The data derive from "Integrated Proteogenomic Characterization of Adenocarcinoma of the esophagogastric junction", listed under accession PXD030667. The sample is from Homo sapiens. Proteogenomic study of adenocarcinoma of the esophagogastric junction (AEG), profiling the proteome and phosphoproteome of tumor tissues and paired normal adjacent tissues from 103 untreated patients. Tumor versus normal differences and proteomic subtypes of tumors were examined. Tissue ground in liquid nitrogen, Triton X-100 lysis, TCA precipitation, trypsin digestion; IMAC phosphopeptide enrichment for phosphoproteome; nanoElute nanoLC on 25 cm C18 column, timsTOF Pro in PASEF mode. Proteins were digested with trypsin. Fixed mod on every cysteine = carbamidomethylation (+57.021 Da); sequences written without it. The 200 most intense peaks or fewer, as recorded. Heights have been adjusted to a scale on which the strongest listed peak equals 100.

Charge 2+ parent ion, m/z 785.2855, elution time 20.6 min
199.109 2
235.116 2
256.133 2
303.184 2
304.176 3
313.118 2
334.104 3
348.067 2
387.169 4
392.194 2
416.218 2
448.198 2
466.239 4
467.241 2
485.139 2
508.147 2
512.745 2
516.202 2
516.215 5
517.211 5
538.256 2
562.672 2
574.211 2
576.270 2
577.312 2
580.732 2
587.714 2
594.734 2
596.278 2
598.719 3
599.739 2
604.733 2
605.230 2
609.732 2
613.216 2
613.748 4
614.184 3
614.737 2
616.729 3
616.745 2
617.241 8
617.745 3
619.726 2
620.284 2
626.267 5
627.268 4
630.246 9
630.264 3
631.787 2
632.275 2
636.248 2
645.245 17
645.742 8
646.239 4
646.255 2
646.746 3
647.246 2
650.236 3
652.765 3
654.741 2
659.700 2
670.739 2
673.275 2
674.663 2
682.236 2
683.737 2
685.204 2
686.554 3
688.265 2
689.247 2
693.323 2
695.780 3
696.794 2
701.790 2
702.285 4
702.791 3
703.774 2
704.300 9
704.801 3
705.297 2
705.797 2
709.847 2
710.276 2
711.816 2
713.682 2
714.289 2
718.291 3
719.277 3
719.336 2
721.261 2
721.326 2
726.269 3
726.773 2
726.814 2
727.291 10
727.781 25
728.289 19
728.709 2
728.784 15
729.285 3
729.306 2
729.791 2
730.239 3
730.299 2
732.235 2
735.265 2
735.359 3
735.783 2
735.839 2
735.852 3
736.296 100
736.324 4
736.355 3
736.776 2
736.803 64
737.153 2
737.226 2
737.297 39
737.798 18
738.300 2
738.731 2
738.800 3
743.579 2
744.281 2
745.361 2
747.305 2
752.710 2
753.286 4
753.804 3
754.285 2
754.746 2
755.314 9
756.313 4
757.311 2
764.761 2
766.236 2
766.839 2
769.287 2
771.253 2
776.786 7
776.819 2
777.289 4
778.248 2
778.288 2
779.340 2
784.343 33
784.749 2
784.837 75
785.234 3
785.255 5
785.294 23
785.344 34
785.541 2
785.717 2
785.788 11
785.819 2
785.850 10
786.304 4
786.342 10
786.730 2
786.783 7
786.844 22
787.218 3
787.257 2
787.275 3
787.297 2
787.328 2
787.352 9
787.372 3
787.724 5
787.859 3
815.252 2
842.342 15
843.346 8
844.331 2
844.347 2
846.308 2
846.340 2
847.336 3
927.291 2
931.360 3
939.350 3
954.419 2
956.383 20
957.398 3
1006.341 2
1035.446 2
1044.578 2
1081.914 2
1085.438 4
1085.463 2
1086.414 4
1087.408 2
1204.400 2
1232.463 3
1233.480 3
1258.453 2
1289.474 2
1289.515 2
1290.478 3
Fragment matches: 334.104 [internal GM(+15.99)E]; 387.169 [b4-H3PO4]; 466.239 [y3]; 467.241 [y3 M+1]; 485.139 [b4]; 516.215 [b5-H3PO4]; 614.184 [b5]; 616.729 [y9(2+)]; 626.267 [y4]; 627.268 [y4 M+1]; 630.264 [b6-H3PO4]; 636.248 [y10-H2O(2+)]; 645.245 [y10(2+)]; 645.742 [y10(2+) M+1]; 646.239 [y10(2+) M+2]; 701.790 [y11(2+)]; 736.296 [parent-H3PO4(2+)]; 753.286 [parent-CH4SO(2+)]; 755.314 [y5]; 756.313 [y5 M+1]; 757.311 [y5 M+2]; 776.786 [parent-NH3(2+)]; 777.289 [parent-NH3(2+) M+1]; 815.252 [b7]; 842.342 [y6]; 843.346 [y6 M+1]; 844.347 [y6 M+2]; 846.340 [b8-H3PO4]; 927.291 [b8-NH3]; 939.350 [y7-NH3]; 956.383 [y7]; 1006.341 [b9-H3PO4]; 1085.438 [y8]; 1232.463 [y9]; 1289.474 [y10]
Best candidate: S(+79.97)IGM(+15.99)ENSECYQR, confident, 99%
Calculated mass: 1568.5637 Da | Intensity explained: 25% | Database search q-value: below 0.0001 | Precursor neutral mass: 1568.556 Da | Order not fixed by the main ion series: Y10-R12